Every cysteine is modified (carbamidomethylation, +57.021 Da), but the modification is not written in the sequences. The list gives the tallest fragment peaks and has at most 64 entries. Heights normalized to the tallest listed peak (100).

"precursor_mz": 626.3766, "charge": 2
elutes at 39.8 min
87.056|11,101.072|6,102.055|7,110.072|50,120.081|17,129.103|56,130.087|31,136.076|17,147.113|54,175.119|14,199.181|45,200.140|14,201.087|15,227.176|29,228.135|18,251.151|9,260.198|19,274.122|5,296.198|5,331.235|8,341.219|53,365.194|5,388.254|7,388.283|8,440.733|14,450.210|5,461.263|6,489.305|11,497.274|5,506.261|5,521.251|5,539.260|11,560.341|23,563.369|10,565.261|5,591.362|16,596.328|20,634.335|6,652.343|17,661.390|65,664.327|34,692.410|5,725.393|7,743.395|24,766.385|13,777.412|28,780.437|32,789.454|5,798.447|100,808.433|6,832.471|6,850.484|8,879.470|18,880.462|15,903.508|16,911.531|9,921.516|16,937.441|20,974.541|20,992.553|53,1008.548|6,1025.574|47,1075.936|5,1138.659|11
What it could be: {"LLNLHTASAALK": 0.99}
Modified residues: none
Elemental formula: C56H98N16O16
Mass error: +3.2 ppm
Explained intensity: 70%
Bonds covered: 11 of 11
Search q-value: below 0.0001
Precursor neutral mass: 1250.739 Da
Annotated peaks: 798.45 (y8); 661.39 (y7); 129.10 (y1-H2O); 147.11 (y1); 992.55 (b10); 341.22 (b3); 110.07 (imm H); 1025.57 (y10); 199.18 (a2); 780.44 (y8-H2O); 130.09 (y1-NH3); 227.18 (b2); 560.34 (y6); 974.54 (b10-H2O); 260.20 (y2); 228.14 (int(LN)); 921.52 (b9); 591.36 (b5); 903.51 (b9-H2O); 200.14 (int(LN-CO)); 1138.66 (y11); 489.31 (y5); 87.06 (imm N); 563.37 (a5); 911.53 (y9); 251.15 (int(LH)); 331.24 (y3); 850.48 (b8); 461.26 (b9++); 1008.55 (y10-NH3); 832.47 (b8-H2O); 365.19 (int(NLH)); 692.41 (b6)
Probably mixed in: AELCIVSDTSR, 2+, precursor 625.81. Ions: 175.12 (y1); 201.09 (b2); 565.26 (y5); 664.33 (y6); 777.41 (y7); 937.44 (y8)

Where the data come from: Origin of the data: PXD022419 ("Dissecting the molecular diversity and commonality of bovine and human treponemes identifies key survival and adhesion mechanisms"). Recorded for this sample: organism: Treponema phagedenis; material: cell pellet. The enzyme used for digestion was trypsin. Instrument for these spectra: Q Exactive.